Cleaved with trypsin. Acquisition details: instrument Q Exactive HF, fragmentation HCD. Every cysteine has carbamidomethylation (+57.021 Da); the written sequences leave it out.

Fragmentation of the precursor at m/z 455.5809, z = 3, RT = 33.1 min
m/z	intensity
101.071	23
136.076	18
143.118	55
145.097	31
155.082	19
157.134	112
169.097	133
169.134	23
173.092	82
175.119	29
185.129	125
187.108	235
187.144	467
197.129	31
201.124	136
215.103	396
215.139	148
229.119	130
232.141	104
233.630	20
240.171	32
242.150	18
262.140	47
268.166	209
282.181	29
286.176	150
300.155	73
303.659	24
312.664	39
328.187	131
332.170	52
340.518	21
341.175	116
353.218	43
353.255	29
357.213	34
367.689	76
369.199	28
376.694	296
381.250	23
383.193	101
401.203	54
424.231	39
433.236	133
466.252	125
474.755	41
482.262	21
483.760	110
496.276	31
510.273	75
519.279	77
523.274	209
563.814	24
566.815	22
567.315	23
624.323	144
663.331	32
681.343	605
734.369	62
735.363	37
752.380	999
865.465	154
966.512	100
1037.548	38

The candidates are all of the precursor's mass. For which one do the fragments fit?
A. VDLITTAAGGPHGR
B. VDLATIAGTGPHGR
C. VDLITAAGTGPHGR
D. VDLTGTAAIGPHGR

B.

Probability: 99%
Annotated peaks:
* 175.119 = y1+
* 232.141 = y2+
* 369.199 = y3+
* 466.252 = y4+
* 233.630 = y4++
* 523.274 = y5+
* 262.140 = y5++
* 624.323 = y6+
* 312.664 = y6++
* 681.343 = y7+
* 341.175 = y7++
* 752.380 = y8+
* 376.694 = y8++
* 865.465 = y9+
* 433.236 = y9++
* 966.512 = y10+
* 483.760 = y10++
* 1037.548 = y11+
* 519.279 = y11++
* 215.103 = b2+
* 328.187 = b3+
* 303.659 = y6-H2O++
* 663.331 = y7-H2O+
* 332.170 = y7-H2O++
* 734.369 = y8-H2O+
* 367.689 = y8-H2O++
* 424.231 = y9-H2O++
* 474.755 = y10-H2O++
* 510.273 = y11-H2O++
* 566.815 = y12-H2O++
* 482.262 = b5-H2O+
* 187.108 = a2+
* 145.097 = internal AT-CO
* 155.082 = internal GP
* 157.134 = internal LA-CO
* 173.092 = internal AT
* 185.129 = internal LA
* 187.144 = internal TI-CO
* 197.129 = internal TI-H2O
* 201.124 = internal DL-CO
* 215.139 = internal TI
* 229.119 = internal DL
* 242.150 = internal IAG
* 268.166 = internal LAT-H2O
* 286.176 = internal LAT
* 300.155 = internal DLA
* 357.213 = internal ATIA
* 401.203 = internal DLAT
* 567.315 = y12-H2O++ isotope